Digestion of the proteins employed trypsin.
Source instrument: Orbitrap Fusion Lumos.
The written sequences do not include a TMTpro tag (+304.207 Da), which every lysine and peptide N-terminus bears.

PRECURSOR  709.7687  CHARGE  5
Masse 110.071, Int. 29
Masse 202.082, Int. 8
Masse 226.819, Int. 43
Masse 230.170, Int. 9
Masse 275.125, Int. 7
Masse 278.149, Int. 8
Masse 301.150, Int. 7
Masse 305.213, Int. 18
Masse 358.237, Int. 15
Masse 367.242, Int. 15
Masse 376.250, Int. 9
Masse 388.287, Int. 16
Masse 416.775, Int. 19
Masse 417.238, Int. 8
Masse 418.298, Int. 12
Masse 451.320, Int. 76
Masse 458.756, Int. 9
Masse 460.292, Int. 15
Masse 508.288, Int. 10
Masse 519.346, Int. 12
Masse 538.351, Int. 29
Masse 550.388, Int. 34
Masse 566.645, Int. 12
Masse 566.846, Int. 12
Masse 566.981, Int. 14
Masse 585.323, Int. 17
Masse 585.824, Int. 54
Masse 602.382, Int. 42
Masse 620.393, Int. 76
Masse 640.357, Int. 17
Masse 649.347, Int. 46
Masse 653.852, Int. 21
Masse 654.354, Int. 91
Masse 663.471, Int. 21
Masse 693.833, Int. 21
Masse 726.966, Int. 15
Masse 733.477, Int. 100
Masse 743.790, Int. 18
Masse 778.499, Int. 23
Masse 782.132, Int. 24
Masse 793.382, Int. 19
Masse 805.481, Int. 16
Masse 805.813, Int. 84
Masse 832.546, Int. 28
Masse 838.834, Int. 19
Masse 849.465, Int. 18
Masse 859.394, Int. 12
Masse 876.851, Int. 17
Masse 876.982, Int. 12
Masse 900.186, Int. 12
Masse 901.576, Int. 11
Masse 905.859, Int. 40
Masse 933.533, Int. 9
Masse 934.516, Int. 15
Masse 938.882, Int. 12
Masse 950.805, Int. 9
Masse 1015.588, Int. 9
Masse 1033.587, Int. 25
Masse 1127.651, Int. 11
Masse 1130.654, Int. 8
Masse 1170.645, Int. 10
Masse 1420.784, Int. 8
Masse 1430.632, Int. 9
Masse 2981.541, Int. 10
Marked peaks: 451.320 [y1] | 538.351 [y2] | 693.833 [y9^2] | 793.382 [y11^2] | 376.250 [b1] | 649.347 [b4] | 934.516 [b7] | 1033.587 [b8] | 1170.645 [b9] | 585.824 [b9^2] | 654.354 [b10^2] | 1420.784 [b11] | 849.465 [b14-18^2] | 110.071 [imm. H] | 305.213 [cleaved tag]
Sequences that fit:
1) ATGDIATVHHLPPTLMAQWYFGDASSK and a sodium ion in place of a proton (+21.982 Da), position not fixed by the fragments (prob. 0.40)
2) anything else (prob. 0.60)
Measured neutral mass: 3543.807 Da